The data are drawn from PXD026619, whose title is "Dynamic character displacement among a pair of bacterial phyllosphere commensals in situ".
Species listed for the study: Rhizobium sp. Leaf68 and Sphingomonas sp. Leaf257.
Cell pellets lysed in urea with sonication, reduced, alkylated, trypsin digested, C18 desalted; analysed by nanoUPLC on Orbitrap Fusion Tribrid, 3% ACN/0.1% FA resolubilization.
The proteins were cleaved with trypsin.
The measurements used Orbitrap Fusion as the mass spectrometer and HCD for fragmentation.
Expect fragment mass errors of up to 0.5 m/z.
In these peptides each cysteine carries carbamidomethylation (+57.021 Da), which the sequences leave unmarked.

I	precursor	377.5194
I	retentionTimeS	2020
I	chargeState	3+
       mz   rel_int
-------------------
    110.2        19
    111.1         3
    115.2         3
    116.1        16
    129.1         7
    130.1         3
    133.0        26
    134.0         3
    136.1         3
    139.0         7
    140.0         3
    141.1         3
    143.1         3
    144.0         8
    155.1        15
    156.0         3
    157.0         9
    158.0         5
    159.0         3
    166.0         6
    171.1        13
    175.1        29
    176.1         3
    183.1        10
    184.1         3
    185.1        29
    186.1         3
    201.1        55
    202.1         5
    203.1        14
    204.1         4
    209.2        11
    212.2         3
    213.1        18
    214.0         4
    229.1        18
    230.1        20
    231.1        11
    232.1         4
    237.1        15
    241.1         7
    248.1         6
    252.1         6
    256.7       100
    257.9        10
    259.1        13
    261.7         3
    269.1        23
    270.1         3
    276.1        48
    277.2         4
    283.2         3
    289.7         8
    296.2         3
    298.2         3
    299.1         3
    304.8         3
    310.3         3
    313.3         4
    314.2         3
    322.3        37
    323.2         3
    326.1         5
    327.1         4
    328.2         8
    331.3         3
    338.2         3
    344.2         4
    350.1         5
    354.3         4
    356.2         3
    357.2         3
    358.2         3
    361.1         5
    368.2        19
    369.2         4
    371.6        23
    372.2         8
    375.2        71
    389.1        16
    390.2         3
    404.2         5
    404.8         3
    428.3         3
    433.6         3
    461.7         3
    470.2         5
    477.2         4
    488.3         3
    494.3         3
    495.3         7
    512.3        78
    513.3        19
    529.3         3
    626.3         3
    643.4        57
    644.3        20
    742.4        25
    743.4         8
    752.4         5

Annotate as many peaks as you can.
175.1 y1+, 276.1 y2+, 375.2 y3+, 512.3 y4+, 256.7 y4++, 643.4 y5+, 322.3 y5++, 742.4 y6+, 389.1 b3+, 259.1 y2-NH3+, 133.0 a1+, 110.2 imm H, 390.2 b3+ isotope, 513.3 y4+ isotope, 644.3 y5+ isotope, 743.4 y6+ isotope

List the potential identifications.
CDIVMHVTR 99%

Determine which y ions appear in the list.
y1, y2, y3, y4, y5 and y6.